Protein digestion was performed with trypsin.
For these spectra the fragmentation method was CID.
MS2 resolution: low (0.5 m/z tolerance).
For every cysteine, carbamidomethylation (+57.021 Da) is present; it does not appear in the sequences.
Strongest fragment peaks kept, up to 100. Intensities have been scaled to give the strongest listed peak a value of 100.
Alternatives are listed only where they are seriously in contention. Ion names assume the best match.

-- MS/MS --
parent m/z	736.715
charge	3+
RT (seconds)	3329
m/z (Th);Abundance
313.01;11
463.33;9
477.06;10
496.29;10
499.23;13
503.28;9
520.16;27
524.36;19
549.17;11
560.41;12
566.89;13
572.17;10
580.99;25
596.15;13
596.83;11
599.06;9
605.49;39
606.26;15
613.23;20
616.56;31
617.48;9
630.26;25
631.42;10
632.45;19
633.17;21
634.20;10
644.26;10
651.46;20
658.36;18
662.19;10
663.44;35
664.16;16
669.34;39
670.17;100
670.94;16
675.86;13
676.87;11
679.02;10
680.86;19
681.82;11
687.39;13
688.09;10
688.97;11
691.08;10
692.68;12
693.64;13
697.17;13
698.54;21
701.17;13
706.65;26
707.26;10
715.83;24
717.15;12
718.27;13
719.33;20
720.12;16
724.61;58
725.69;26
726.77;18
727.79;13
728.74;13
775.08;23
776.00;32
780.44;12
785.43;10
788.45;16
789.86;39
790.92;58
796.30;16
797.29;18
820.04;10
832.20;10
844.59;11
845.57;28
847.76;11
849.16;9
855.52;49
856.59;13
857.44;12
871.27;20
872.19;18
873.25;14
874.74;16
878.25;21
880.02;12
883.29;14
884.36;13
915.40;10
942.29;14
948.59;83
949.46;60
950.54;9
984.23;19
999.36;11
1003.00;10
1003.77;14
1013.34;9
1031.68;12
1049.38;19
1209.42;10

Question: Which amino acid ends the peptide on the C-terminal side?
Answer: Residue: lysine (K).

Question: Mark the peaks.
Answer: y4 (463.33) | y5 (520.16) | y6 (633.17) | y7 (796.30) | y8 (883.29) | y9 (984.23) | y12 (1209.42) | y12++ (605.49) | y13++ (669.34) | y15++ (789.86) | y16++ (855.52) | y17++ (948.59) | b3 (313.01) | b4 (499.23) | b5 (630.26) | b7 (871.27) | b8 (999.36) | b12++ (663.44) | b14++ (788.45) | b18++ (1003.00) | b19++ (1031.68) | b5 M+1 (631.42) | y6 M+1 (634.20)

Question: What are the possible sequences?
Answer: IAQWMLQKPGATSYIGCVGK (firm, 99%)